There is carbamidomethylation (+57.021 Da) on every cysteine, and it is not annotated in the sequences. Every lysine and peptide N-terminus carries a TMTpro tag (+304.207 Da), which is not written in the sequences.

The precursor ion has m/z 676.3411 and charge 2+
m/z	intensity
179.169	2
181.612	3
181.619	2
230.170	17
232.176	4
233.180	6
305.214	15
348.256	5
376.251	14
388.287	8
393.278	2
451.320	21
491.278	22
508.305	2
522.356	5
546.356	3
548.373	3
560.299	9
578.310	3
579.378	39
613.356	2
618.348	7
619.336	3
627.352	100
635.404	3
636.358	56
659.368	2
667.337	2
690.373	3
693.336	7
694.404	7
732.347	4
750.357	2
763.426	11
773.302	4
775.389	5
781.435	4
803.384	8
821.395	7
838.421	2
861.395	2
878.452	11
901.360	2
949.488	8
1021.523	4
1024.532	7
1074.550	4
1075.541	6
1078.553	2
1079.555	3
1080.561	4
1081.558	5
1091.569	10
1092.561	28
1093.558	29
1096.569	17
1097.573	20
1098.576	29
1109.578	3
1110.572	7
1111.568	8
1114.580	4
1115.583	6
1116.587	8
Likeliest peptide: ADS(ph)DGAK
Conf.: firm, 99%
Modified residues: phosphorylation on S3
Formula: C41[13C]14H93N10[15N]4O22P
Precursor mass error: -0.1 ppm
Explained intensity: 43%
Cleavages seen: 6 of 6
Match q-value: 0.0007
Protein match: Hepatoma-derived growth factor-related protein 2 (HDGFL2, Q7Z4V5)
Location: 238-244
Order not fixed by the main ion series: none
Annotated peaks: 627.352 -> precursor-H3PO4++ | 579.378 -> y3+ | 491.278 -> b2+ | 451.320 -> y1+ | 305.214 -> cleaved tag | 376.251 -> b1+ | 763.426 -> y5-H3PO4+ | 878.452 -> y6-H3PO4+ | 560.299 -> b3-H3PO4+ | 803.384 -> b6-H3PO4+ | 694.404 -> y4+ | 522.356 -> y2+ | 348.256 -> a1+ | 732.347 -> b5-H3PO4+ | 773.302 -> b4+ | 667.337 -> precursor-H2O++ | 901.360 -> b6+ | 861.395 -> y5+

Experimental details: The sample derives from Homo sapiens. Conditions of this sample: strain: RPE1; material: cells; tmt mix: wild type and Cdh1 mutant, barasertib and untreated. Protease: trypsin. The peptide ions were fragmented by HCD; the mass spectrometer was Orbitrap Eclipse.